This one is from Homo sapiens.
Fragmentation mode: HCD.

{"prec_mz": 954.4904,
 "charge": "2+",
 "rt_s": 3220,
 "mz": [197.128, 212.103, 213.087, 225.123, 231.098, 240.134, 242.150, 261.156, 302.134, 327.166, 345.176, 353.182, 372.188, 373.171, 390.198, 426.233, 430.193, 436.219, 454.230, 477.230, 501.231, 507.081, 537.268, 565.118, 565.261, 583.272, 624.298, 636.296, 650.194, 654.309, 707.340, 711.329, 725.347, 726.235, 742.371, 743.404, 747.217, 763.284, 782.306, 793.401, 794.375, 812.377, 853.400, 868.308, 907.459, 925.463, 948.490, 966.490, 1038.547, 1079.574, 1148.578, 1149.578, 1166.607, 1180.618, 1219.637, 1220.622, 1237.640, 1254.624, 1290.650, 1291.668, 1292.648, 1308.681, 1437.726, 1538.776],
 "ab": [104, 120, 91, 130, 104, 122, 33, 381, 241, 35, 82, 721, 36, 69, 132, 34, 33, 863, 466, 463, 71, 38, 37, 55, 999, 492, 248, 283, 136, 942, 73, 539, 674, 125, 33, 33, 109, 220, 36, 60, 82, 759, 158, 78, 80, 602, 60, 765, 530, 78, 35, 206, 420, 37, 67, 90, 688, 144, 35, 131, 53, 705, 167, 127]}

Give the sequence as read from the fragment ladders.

The precursor m/z of 954.4904 at charge 2+ translates to a neutral mass of 1906.966 Da.

y ladder, read from the C-terminal end, beginning with water plus a proton (19.018):
y2 261.156: +242.138 = possibly E + L/I, or K + N
y3 390.198: +129.042 = E
y4 477.230: +87.032 = S
y5 624.298: +147.068 = F
y6 711.329: +87.031 = S
y7 812.377: +101.048 = T
y8 925.463: +113.086 = L/I
y9 1038.547: +113.084 = L/I
y10 1166.607: +128.060 = Q
y11 1237.640: +71.033 = A
y12 1308.681: +71.041 = A
y13 1437.726: +129.045 = E
y14 1538.776: +101.050 = T
Spacing between the final y ion and MH+: 369.20 = a gap that this step does not resolve

With a proton (1.007) as the starting point, the b ladder from the N-terminus reads:
b2 242.150: +241.143 = possibly L/I + Q
b ion 742.371: +500.221 = a gap that this step does not resolve

The complement of y 1538.776 lies 128.05 from b 242.150: Q

Reading, N- to C-terminus: [241.143 Da]QTEAAQLLTSFSE[242.138 Da] (unresolved stretches are given as masses). L is written for L/I.

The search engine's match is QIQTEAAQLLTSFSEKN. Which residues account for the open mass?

241.143 Da is QI, whose residues add up to 241.143.
242.138 Da is KN, whose residues add up to 242.138.
The peptide's calculated mass is 1906.964 Da.

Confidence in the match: near certain, 99%
Peak assignments:
b6-NH3	654.309
b9-NH3	966.490
y7	812.377
b3-NH3	353.182
y12	1308.681
y11	1237.640
b7-NH3	725.347
y8	925.463
y6	711.329
y9	1038.547
b5-NH3	583.272
b4-NH3	454.230
y4	477.230
y10	1166.607
y2	261.156
y5	624.298
int TEA	302.134
y10-NH3	1149.578
y13	1437.726
b8-NH3	853.400
y3	390.198
b2-NH3	225.123
y14	1538.776
int TE	231.098
int TE-H2O	213.087
y11-NH3	1220.622
y7-H2O	794.375
int SEK	345.176
y8-H2O	907.459
b10-NH3	1079.574
y3-NH3	373.171
y11-H2O	1219.637
b11-NH3	1180.618
y3-H2O	372.188
int SEK-H2O	327.166
b7	742.371
b2	242.150
int QTEA	430.193